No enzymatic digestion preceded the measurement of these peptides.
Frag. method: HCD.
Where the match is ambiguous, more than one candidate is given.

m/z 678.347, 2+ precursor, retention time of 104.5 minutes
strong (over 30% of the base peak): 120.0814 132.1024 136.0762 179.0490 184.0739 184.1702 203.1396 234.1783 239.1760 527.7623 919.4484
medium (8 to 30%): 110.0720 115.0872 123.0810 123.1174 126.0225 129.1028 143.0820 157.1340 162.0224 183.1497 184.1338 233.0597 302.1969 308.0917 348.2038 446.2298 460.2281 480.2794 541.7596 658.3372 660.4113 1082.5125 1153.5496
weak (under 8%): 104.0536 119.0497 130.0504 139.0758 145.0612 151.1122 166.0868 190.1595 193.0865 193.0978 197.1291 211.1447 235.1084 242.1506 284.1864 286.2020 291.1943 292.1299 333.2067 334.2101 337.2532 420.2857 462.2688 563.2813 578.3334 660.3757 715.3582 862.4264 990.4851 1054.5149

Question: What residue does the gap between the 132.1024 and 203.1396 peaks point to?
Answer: It works out to 71.0372, which fits alanine (A) (residue mass 71.0371).

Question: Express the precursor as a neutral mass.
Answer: A neutral mass of 1354.679 Da follows from (m/z − 1.00728) × 2.

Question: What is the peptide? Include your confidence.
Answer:
1. PLHYFGFGYAAL | 0.99

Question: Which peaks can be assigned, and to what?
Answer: {"immonium H": 110.0720, "immonium F": 120.0814, "y1": 132.1024, "immonium Y": 136.0762, "a2": 183.1497, "y2": 203.1396, "b2": 211.1447, "int. GYA": 292.1299, "b3": 348.2038, "b8++": 460.2281, "b9++": 541.7596, "b5": 658.3372, "b6": 715.3582, "b7": 862.4264, "b8": 919.4484, "a9": 1054.5149, "b9": 1082.5125, "b10": 1153.5496}

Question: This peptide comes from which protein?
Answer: Transmembrane protein 14C (Tmem14c, Q9CQN6), residues 10 to 21.

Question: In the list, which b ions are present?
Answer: b2, b3, b5, b6, b7, b8, b9 and b10.

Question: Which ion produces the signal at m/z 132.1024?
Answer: At m/z 132.1024 the ion is y1, which denotes the last residue (L), charge 1+.

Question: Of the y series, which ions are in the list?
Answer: y1 and y2.